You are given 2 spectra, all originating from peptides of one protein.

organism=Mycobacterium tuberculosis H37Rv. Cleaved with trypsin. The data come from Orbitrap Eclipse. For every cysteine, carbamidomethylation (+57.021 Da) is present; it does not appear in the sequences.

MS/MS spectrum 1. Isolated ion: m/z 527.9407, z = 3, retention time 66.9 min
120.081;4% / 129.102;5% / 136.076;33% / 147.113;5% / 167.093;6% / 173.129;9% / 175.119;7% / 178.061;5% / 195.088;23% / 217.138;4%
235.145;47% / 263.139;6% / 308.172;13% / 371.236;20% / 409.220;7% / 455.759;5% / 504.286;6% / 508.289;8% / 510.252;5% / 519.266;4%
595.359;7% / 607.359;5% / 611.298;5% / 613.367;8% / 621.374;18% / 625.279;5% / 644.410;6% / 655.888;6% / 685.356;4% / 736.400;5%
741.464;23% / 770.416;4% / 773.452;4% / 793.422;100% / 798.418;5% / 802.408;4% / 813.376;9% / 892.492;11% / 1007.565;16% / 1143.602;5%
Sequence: GHLMADTDPLRLDK
Reliability: near certain, 99%
Lower-ranked matches: none in contention
What each peak is:
120.081;4% ? / 129.102;5% y1-18 / 136.076;33% ? / 147.113;5% y1 / 167.093;6% a2 / 173.129;9% ? / 175.119;7% ? / 178.061;5% ? / 195.088;23% b2 / 217.138;4% ?
235.145;47% ? / 263.139;6% ? / 308.172;13% b3 / 371.236;20% y6(2+) / 409.220;7% ? / 455.759;5% ? / 504.286;6% ? / 508.289;8% ? / 510.252;5% b5 / 519.266;4% ?
595.359;7% int(PLRLD) / 607.359;5% ? / 611.298;5% ? / 613.367;8% ? / 621.374;18% ? / 625.279;5% b6 / 644.410;6% y5 / 655.888;6% ? / 685.356;4% y12-18(2+) / 736.400;5% ?
741.464;23% y6 / 770.416;4% ? / 773.452;4% ? / 793.422;100% ? / 798.418;5% ? / 802.408;4% ? / 813.376;9% ? / 892.492;11% ? / 1007.565;16% ? / 1143.602;5% y10
Another precursor seems to contribute: YVGDLVAYR [z=2] - y1 175.119, b2 263.139, y3 409.220, y4 508.289, y5 621.374, y6 736.400, y7 793.422, y8 892.492

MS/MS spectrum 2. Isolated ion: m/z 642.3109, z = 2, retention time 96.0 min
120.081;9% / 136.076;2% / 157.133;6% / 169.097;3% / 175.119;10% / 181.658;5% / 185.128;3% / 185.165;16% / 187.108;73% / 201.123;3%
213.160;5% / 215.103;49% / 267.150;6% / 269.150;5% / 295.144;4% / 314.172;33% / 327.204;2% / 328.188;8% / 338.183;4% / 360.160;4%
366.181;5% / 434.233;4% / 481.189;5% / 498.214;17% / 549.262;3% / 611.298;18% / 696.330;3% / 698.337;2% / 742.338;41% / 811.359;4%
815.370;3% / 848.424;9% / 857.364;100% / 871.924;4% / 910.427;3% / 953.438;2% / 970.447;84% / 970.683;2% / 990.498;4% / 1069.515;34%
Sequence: DVVIDMLCYR
Reliability: near certain, 99%
Lower-ranked matches: none in contention
What each peak is:
120.081;9% ? / 136.076;2% immonium Y / 157.133;6% ? / 169.097;3% ? / 175.119;10% y1 / 181.658;5% ? / 185.128;3% ? / 185.165;16% int(VI-28) / 187.108;73% a2 / 201.123;3% ?
213.160;5% int(VI) / 215.103;49% b2 / 267.150;6% ? / 269.150;5% ? / 295.144;4% ? / 314.172;33% b3 / 327.204;2% ? / 328.188;8% int(VID) / 338.183;4% y2 / 360.160;4% int(IDM)
366.181;5% ? / 434.233;4% ? / 481.189;5% y3-17 / 498.214;17% y3 / 549.262;3% ? / 611.298;18% y4 / 696.330;3% ? / 698.337;2% ? / 742.338;41% y5 / 811.359;4% ?
815.370;3% ? / 848.424;9% ? / 857.364;100% y6 / 871.924;4% ? / 910.427;3% ? / 953.438;2% ? / 970.447;84% y7 / 970.683;2% ? / 990.498;4% ? / 1069.515;34% y8

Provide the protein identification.
Multifunctional 2-oxoglutarate metabolism enzyme (kgd, P9WIS5).

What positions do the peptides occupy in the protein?
GHLMADTDPLRLDK (383-396), DVVIDMLCYR (738-747).

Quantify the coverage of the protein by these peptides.
A total of 24 of 1231 residues (2%).